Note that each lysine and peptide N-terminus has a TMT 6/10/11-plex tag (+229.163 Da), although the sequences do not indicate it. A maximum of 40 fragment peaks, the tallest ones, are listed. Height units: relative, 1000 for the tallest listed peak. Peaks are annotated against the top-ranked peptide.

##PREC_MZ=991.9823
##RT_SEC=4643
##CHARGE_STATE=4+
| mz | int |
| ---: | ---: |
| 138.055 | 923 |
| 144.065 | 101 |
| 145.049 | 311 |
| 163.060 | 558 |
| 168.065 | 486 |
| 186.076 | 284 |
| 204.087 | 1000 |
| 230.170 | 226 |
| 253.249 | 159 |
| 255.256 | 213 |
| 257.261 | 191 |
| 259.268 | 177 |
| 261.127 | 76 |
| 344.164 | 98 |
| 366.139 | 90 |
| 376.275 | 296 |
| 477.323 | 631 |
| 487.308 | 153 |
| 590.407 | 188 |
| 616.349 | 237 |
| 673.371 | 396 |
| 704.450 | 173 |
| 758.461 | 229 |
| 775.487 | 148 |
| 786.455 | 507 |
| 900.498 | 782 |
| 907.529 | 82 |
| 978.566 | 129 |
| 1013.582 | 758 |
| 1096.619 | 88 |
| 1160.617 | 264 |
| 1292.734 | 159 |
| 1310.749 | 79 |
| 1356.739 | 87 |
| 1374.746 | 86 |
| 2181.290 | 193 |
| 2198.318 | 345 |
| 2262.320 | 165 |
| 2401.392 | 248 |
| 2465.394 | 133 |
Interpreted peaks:
376.275  y1+ +K
477.323  y2+ +T
590.407  y3+ +I
704.450  y4+ +N
775.487  y5+ +A
487.308  b3+ +SGL
616.349  b4+ +E
673.371  b5+ +G
786.455  b6+ +L
900.498  b7+ +N
1013.582  b8+ +L
1160.617  b9+ +M(+15.99)
1374.746  b11+ +LT
758.461  y5-NH3+
1096.619  b9-CH4SO+
1310.749  b11-CH4SO+
1356.739  b11-H2O+
138.055  HexNAc fragment oxonium
144.065  HexNAc fragment oxonium
168.065  HexNAc-2H2O oxonium
186.076  HexNAc-H2O oxonium
204.087  HexNAc oxonium
366.139  HexHexNAc oxonium
2262.320  Y0+
2465.394  Y1+
261.127  internal LM(+15.99)
230.170  whole tag
Ranking:
  SGLEGLNLM(+15.99)LTLAN(+1702.58)ITK: probable
PTMs: oxidation on M9 and an N-glycan of composition HexNAc2Hex8 on N14
Chemical formula: C158[13C]8H284N24[15N]2O80S
Mass error: +3.0 ppm
Share of listed intensity explained: 75%
Bonds covered: 13 of 16
Source protein: p54 protein (p54, O49927)
Location: 317-333
Species: Pisum sativum
Observed mass: 3963.900 Da
Order not fixed by the main ion series: S1-L3, L10-T11

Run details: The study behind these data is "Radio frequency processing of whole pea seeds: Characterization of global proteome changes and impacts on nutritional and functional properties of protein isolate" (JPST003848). The sample analysed here came from Lathyrus oleraceus subsp. oleraceus. Recorded for this sample: material: seed protein isolate. The proteins underwent trypsin digestion. Analysis was carried out on Q Exactive.